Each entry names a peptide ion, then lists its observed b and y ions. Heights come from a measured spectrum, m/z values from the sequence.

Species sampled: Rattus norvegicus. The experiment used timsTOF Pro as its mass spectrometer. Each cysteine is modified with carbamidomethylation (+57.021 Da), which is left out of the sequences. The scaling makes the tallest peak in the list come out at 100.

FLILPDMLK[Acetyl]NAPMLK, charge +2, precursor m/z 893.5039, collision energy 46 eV
260.197 37 y2
261.160 86 b2
374.244 93 b3
391.237 100 y3
487.328 65 b4
488.290 45 y4
559.327 36 y5
673.370 48 y6
843.476 55 y7
943.532 11 b8
956.560 48 y8
1087.600 12 y9
1202.627 46 y10
1299.680 69 y11
1525.848 14 y13

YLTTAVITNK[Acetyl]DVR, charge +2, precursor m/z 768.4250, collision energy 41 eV
274.187 70 y2
277.155 67 b2
378.202 75 b3
389.214 92 y3
479.250 54 b4
550.287 73 b5
559.320 49 y4
649.356 100 b6
673.363 65 y5
762.440 45 b7
774.410 48 y6
887.495 54 y7
986.563 97 y8
1057.600 65 y9
1158.648 55 y10
1259.695 53 y11

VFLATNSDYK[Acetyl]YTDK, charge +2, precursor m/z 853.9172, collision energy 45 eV
247.144 77 b2
262.140 48 y2
360.228 96 b3
363.187 40 y3
431.265 52 b4
526.251 89 y4
646.356 35 b6
696.356 100 y5
733.388 28 b7
848.415 18 b8
859.420 35 y6
974.447 68 y7
1061.479 42 y8
1175.521 29 y9
1276.569 40 y10
1347.606 21 y11
1445.695 29 b12
1607.759 27 y13

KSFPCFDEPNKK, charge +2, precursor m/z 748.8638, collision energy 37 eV
363.203 52 b3
389.251 70 y3
460.255 100 b4
486.303 96 y4
615.346 69 y5
767.354 58 b6
877.441 56 y7
882.381 93 b7
1011.424 30 b8
1134.525 82 y9
1350.615 14 b11
1368.625 27 y11

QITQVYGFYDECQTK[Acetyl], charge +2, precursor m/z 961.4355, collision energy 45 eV
242.150 67 b2
290.171 100 y2
343.198 50 b3
418.230 65 y3
471.256 71 b4
570.325 86 b5
578.260 66 y4
707.303 78 y5
733.388 58 b6
790.409 31 b7
822.330 51 y6
937.478 63 b8
985.393 80 y7
1100.541 66 b9
1132.462 43 y8
1189.483 27 y9
1344.611 28 b11
1352.546 40 y10
1451.615 60 y11
1504.641 35 b12

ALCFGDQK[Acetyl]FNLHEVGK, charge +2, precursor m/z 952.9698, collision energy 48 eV
204.134 91 y2
303.203 40 y3
345.159 60 b3
432.245 58 y4
492.228 33 b4
549.249 32 b5
569.304 100 y5
664.276 25 b6
682.388 60 y6
792.334 63 b7
796.431 52 y7
943.500 41 y8
962.440 23 b8
1109.508 62 b9
1113.605 82 y9
1223.551 13 b10
1241.664 11 y10
1413.712 60 y12
1473.694 47 b12
1560.781 42 y13
1602.737 27 b13

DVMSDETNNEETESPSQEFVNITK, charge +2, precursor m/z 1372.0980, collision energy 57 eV
475.287 100 y4
574.356 84 y5
677.245 69 b6
721.424 62 y6
850.467 97 y7
1135.421 63 b10
1162.610 51 y10
1249.642 13 y11
1608.775 18 y14

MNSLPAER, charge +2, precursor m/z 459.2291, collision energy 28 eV
304.162 42 y2
333.123 51 b3
375.199 49 y3
472.251 76 y4
585.336 33 y5
672.367 78 y6
786.410 100 y7